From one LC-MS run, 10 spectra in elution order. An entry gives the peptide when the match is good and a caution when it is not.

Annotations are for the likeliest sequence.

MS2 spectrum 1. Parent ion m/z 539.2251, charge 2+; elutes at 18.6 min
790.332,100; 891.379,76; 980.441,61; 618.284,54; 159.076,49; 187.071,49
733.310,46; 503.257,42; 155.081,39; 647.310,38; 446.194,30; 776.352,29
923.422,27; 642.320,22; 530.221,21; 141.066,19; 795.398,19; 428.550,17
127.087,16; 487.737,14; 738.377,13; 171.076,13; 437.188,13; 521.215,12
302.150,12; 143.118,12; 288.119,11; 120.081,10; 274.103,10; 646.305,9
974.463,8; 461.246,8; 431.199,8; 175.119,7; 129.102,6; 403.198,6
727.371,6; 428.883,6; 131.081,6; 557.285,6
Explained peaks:
- 159.076: a2
- 187.071: b2
- 274.103: internal TGD
- 288.119: b3
- 437.188: y9-H2O²⁺
- 446.194: y9²⁺
- 503.257: y5
- 530.221: prec-H2O²⁺
- 618.284: y6
- 733.310: y7
- 790.332: y8
- 891.379: y9
Peptide call: GETGDDGRDGV, probability 99%
Chemical formula: C40H64N14O21 | Precursor mass error: -1.3 ppm | Backbone bonds with an ion: 5 of 10 | Precursor neutral mass: 1076.436 Da | Stretches of unproven order: G1-E2, G7-V11

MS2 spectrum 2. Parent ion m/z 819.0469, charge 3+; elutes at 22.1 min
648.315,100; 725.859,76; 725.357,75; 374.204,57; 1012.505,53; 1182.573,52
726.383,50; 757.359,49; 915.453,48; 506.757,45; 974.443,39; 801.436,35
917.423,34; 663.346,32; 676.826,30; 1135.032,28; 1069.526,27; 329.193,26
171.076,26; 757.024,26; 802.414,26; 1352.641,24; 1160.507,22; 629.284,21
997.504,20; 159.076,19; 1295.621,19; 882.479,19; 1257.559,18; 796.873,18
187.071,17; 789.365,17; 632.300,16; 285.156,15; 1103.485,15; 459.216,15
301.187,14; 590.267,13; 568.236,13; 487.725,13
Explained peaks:
- 159.076: a2
- 171.076: internal P[Oxidation]G
- 187.071: b2
- 285.156: internal GIN
- 374.204: y4
- 506.757: y11²⁺
- 590.267: internal P[Oxidation]GPQGH
- 632.300: y7
- 648.315: y14²⁺
- 676.826: y15²⁺
- 757.024: y25³⁺
- 757.359: y25³⁺ 13C
- 915.453: y10
- 1012.505: y11
- 1069.526: y12
- 1103.485: b12
- 1135.032: y25²⁺
- 1160.507: b13
- 1182.573: y13
- 1295.621: y14
- 1352.641: y15
Peptide call: GEP[Oxidation]GPQGHAGAQGP[Oxidation]P[Oxidation]GPP[Oxidation]GINGSP[Oxidation]GGK, probability 30%
Precursor neutral mass: 2454.119 Da

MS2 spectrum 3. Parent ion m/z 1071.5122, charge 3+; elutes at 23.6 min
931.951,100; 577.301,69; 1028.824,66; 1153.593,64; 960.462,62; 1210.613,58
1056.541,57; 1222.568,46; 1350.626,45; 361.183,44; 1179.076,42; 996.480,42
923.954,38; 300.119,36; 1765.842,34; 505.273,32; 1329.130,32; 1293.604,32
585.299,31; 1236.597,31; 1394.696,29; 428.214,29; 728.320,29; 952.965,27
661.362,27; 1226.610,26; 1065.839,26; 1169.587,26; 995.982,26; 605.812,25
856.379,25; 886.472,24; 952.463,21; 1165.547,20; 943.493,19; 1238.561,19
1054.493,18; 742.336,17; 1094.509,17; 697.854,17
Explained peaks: nothing assigned
Peptide call: no peptide assigned
Precursor neutral mass: 3211.515 Da

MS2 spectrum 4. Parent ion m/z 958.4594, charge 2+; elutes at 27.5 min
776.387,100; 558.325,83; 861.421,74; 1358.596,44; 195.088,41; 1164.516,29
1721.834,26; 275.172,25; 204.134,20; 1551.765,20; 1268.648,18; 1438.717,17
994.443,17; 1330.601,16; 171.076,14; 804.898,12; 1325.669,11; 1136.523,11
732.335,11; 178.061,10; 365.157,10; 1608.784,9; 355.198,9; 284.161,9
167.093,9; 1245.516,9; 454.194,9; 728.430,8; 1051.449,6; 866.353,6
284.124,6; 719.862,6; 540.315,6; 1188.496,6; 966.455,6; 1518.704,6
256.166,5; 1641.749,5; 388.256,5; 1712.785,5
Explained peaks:
- 167.093: a2
- 171.076: internal P[Oxidation]G
- 195.088: b2
- 204.134: y2
- 275.172: y3
- 284.124: internal P[Oxidation]GP[Oxidation]
- 284.161: internal GLP[Oxidation]
- 355.198: internal P[Oxidation]GLA
- 365.157: b4
- 388.256: y4
- 454.194: internal P[Oxidation]GP[Oxidation]P[Oxidation]G
- 558.325: y6
- 719.862: y15²⁺
- 728.430: y8
- 776.387: y16²⁺
- 804.898: y17²⁺
- 861.421: y18²⁺
- 1188.496: b12
- 1245.516: b13
- 1268.648: y13
- 1325.669: y14
- 1330.601: a14
- 1358.596: b14
- 1438.717: y15
- 1551.765: y16
- 1608.784: y17
- 1641.749: b17
- 1712.785: b18
- 1721.834: y18
Peptide call: GHP[Oxidation]GP[Oxidation]P[Oxidation]GP[Oxidation]P[Oxidation]GEQGLP[Oxidation]GLAGK, probability 75%
Precursor neutral mass: 1914.904 Da

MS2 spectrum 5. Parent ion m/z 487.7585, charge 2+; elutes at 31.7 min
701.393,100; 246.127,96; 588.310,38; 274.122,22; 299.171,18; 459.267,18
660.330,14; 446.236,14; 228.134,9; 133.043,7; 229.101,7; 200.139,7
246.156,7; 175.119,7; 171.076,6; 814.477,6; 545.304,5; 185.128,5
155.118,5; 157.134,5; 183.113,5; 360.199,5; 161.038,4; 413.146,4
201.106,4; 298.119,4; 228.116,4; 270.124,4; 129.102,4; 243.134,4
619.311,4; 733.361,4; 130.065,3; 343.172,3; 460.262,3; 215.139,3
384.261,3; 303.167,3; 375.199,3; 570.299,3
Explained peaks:
- 133.043: a1
- 175.119: y1
- 215.139: internal IE-CO
- 243.134: internal IE
- 246.127: a2
- 246.156: y2
- 274.122: b2
- 343.172: y3-NH3
- 360.199: y3
- 459.267: y4
- 570.299: y5-H2O
- 588.310: y5
- 701.393: y6
- 814.477: y7
Peptide call: C[Carbamidomethyl]IIEVNAR, probability 99%
Chemical formula: C40H71N13O13S | Precursor mass error: +1.0 ppm | Backbone bonds with an ion: 7 of 7 | Precursor neutral mass: 973.502 Da | Stretches of unproven order: none

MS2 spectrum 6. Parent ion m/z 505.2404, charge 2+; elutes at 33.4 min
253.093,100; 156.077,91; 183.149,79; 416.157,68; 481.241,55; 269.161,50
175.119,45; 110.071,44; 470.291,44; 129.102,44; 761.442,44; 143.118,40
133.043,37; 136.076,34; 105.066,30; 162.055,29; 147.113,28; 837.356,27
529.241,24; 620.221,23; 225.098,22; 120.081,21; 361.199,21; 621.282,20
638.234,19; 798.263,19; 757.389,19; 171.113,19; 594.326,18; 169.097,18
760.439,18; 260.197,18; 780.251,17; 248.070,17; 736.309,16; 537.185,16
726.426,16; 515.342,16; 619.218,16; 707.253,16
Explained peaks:
- 110.071: H immonium
- 136.076: Y immonium
- 156.077: y1
- 225.098: a2
- 253.093: b2
- 269.161: y2
- 416.157: b3
- 481.241: y4
- 529.241: b4
- 594.326: y5
- 757.389: y6
Peptide call: DHYLPDLH, probability 98%
Chemical formula: C46H64N12O14 | Precursor mass error: -0.2 ppm | Backbone bonds with an ion: 5 of 7 | Precursor neutral mass: 1008.466 Da | Stretches of unproven order: D1-H2, P5-D6

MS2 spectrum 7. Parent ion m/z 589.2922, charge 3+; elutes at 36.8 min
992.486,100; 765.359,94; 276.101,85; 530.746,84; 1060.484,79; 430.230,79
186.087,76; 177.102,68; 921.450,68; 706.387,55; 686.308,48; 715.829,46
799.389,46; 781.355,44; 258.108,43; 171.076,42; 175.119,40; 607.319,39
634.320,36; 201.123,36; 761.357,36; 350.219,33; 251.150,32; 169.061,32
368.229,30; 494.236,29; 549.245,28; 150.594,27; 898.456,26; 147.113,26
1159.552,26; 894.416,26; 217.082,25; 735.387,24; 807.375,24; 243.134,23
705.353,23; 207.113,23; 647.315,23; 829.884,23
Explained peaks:
- 147.113: y1
- 258.108: b3
- 350.219: internal VHL
- 494.236: b5
- 530.746: y8²⁺
- 607.319: b6
- 647.315: y5
- 705.353: y11²⁺
- 706.387: b7
- 761.357: y6
- 1060.484: y8
- 1159.552: y9
Peptide call: GAEVHLVPW[Oxidation]NHDFTK, probability 40%; or GAEVHLVP[Oxidation]WNHDFTK, probability 35%
Precursor neutral mass: 1764.855 Da

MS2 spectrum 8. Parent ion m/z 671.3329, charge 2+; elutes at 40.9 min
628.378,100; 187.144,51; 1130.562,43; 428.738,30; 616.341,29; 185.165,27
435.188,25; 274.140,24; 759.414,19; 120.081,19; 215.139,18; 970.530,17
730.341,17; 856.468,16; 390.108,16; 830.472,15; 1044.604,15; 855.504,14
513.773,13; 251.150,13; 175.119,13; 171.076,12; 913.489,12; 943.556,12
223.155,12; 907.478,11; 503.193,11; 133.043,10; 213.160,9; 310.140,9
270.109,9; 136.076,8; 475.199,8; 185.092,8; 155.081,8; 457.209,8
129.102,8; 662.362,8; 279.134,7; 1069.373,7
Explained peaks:
- 120.081: F immonium
- 223.155: a2
- 251.150: b2
- 435.188: y4
- 907.478: b8
Peptide call: HLISTHFAPGDF, probability 45%
Precursor neutral mass: 1340.651 Da

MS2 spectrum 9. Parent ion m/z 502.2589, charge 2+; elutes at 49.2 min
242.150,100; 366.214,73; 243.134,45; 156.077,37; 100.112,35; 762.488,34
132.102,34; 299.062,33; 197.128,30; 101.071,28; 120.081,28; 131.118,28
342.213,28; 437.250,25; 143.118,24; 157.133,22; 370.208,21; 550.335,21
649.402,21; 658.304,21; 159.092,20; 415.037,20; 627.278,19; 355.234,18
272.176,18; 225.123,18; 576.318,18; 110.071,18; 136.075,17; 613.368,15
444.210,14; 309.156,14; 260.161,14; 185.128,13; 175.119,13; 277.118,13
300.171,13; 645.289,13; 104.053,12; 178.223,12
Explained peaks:
- 101.071: Q immonium
- 132.102: y1
- 159.092: W immonium
- 242.150: y2-H2O
- 243.134: y2-NH3
- 260.161: y2
- 272.176: a2
- 300.171: b2
- 627.278: b5-H2O
- 645.289: b5
Peptide call: WLEESVQL, probability 98%
Chemical formula: C46H70N10O15 | Precursor mass error: +1.0 ppm | Backbone bonds with an ion: 4 of 7 | Precursor neutral mass: 1002.503 Da | Stretches of unproven order: W1-L2, E3-S5

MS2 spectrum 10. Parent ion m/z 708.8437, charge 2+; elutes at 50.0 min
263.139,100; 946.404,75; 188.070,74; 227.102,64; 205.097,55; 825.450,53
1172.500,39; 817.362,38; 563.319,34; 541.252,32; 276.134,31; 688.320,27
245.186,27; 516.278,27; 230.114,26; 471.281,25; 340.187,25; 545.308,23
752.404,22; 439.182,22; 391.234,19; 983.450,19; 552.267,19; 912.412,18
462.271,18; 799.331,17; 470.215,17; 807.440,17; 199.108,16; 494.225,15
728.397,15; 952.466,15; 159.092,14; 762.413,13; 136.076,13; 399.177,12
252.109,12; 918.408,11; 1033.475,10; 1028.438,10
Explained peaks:
- 245.186: y2
- 252.109: b3
- 340.187: internal PEL
- 399.177: b4
- 470.215: b5
- 471.281: y4
- 541.252: b6
- 688.320: b7
- 817.362: b8
- 918.408: a9
- 946.404: b9
- 1172.500: b11
Peptide call: GGHFAAFEEPELL, probability 99%
Chemical formula: C66H93N15O20 | Precursor mass error: +0.5 ppm | Backbone bonds with an ion: 8 of 12 | Precursor neutral mass: 1415.673 Da | Stretches of unproven order: G1-H3, P10-E11

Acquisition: Sample origin: Homo sapiens. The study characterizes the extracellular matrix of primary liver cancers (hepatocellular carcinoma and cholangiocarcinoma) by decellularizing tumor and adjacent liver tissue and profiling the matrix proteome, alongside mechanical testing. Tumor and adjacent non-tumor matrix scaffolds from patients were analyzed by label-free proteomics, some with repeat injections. Protease used: trypsin. Tandem mass spectra were obtained on Orbitrap Fusion Lumos by means of HCD fragmentation.